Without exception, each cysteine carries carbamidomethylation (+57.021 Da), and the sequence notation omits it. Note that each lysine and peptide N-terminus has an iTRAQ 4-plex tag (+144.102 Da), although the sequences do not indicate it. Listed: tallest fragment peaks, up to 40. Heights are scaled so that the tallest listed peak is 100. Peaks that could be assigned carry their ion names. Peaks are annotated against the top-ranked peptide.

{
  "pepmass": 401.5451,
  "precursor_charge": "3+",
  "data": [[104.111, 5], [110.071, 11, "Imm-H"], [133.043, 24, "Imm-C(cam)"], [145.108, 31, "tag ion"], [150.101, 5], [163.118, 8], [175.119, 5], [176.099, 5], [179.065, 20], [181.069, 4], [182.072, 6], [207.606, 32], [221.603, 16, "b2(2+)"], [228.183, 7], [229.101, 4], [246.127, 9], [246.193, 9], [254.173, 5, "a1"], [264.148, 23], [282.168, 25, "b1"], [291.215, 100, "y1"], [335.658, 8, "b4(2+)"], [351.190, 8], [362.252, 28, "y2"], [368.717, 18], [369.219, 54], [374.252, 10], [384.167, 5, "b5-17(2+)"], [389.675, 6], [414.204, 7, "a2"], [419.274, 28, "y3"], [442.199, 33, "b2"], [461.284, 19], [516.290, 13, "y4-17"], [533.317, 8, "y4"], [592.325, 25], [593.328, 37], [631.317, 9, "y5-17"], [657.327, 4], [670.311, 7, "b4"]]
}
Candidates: {"HCLDNGAK": "99%"}
PTMs: only the fixed ones
Formula: C44[13C]6H83N15[15N]2O15S
Calculated monoisotopic mass: 1201.6117 Da
Taxon: Mus musculus
Order taken from the database: L3-D4

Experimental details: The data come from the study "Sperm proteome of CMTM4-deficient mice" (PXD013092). This one is from Mus musculus. Experimental condition: material: sperm; itraq mix: Cmtm4 knockout and wild type. Digestion of the proteins employed trypsin. Instrument for these spectra: Q Exactive.